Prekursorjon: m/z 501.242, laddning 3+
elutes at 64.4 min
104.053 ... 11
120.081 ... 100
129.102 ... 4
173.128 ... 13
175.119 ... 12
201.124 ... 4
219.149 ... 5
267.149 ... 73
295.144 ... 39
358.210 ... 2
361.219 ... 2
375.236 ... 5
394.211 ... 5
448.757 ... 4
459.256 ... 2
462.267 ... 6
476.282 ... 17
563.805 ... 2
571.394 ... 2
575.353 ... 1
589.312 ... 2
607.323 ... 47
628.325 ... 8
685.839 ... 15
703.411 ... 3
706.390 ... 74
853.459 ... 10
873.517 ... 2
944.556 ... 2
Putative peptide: MDETEIRSFFAR (90%)
PTMs: none | Molecular formula: C65H100N18O21S | Matched intensity: 32% | Bond coverage: 5 of 11 | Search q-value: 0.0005 | Protein: Deleted in azoospermia-like (Dazl, Q64368) | Position in protein: 51-62 | Taxon: Mus musculus | Precursor neutral mass: 1500.704 Da | Residues the ladder does not order: T4-E5, I6-A11
Matched peaks:
mz,ion
104.053,immonium M
120.081,immonium F
175.119,y1+
448.757,y7++
563.805,y9++
628.325,y10++
685.839,y11++
Further peaks fit a co-eluting peptide: FFVMTSLR (2+, m/z 500.77): b2+ 295.144, y3+ 375.236, b3+ 394.211, y4+ 476.282, y5+ 607.323, y6+ 706.390, y7+ 853.459

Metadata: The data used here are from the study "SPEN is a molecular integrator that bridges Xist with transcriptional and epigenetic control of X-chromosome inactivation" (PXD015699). Sample source (organism): Mus musculus. Experimental condition: material: nuclear extract; extract: GFP-trap immunoprecipitate. Cleaved with trypsin. Data were collected with HCD fragmentation on Q Exactive HF-X.